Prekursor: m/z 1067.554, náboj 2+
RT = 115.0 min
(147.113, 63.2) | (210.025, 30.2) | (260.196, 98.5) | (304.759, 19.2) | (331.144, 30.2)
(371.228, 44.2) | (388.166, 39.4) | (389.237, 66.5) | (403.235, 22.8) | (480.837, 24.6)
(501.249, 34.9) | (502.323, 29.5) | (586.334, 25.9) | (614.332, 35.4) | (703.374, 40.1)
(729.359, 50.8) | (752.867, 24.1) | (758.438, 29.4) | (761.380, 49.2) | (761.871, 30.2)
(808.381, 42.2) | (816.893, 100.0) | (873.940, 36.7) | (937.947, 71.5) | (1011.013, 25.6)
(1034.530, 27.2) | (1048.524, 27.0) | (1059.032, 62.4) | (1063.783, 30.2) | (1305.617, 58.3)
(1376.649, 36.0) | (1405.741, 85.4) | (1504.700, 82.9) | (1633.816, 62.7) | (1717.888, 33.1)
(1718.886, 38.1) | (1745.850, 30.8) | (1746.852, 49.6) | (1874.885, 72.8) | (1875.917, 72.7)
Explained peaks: 147.113 y_1 | 260.196 y_2 | 331.144 b_3 | 371.228 y_3-H2O | 388.166 b_4 | 389.237 y_3 | 501.249 b_5 | 502.323 y_4 | 586.334 a_6 | 614.332 b_6 | 703.374 y_11^2+ | 729.359 b_7 | 752.867 b_13^2+ | 758.438 y_6 | 808.381 b_14-NH3^2+ | 816.893 b_14^2+ | 937.947 b_16^2+ | 1011.013 y_17^2+ | 1048.524 b_9 | 1059.032 parent-NH3^2+ | 1305.617 b_11 | 1376.649 b_12 | 1405.741 y_11 | 1504.700 b_13 | 1745.850 b_15 | 1746.852 b_15 isotope | 1874.885 b_16
Sequences that fit: {"LGC[Carbamidomethyl]GLLDYREQAQQIELK": "99%"}
PTMs: carbamidomethylation on C3
Formula: C92H152N26O30S
Calculated mass: 2133.0888 Da
Share of listed intensity explained: 74%
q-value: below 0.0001
Protein match: Presequence protease, mitochondrial (PITRM1, Q5JRX3)
Taxon: Homo sapiens
Measured neutral mass: 2133.093 Da

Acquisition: Organisms in this study: Homo sapiens and Mus musculus. Enzyme: trypsin. Tandem mass spectra were obtained on Q Exactive.